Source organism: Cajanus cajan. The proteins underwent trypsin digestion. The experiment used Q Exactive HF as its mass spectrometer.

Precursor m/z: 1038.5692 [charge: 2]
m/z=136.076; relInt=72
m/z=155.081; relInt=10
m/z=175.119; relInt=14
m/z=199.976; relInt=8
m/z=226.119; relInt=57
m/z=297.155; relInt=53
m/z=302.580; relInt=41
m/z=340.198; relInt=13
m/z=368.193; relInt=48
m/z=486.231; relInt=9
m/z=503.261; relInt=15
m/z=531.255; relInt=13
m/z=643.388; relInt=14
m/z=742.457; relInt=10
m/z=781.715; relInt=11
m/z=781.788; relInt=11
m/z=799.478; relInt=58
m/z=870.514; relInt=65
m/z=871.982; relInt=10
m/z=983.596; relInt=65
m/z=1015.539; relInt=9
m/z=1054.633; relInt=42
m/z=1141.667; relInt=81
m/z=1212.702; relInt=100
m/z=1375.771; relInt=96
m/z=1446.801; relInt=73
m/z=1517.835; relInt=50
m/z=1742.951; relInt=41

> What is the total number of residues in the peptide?
A total of 21 residues.

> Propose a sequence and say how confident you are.
GLYPGAAAYASALAGVQQLVR (very strong)

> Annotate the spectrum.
[(136.076, "imm Y"), (155.081, "int(PG)"), (175.119, "y1"), (226.119, "int(PGA)"), (297.155, "int(PGAA)"), (368.193, "int(PGAAA)"), (531.255, "int(PGAAAY)"), (643.388, "y5"), (742.457, "y6"), (799.478, "y7"), (870.514, "y8"), (871.982, "y18++"), (983.596, "y9"), (1054.633, "y10"), (1141.667, "y11"), (1212.702, "y12"), (1375.771, "y13"), (1446.801, "y14"), (1517.835, "y15"), (1742.951, "y18")]

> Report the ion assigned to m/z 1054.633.
Assignment for m/z 1054.633: y10, i.e. the last 10 residues (ALAGVQQLVR), charge 1+.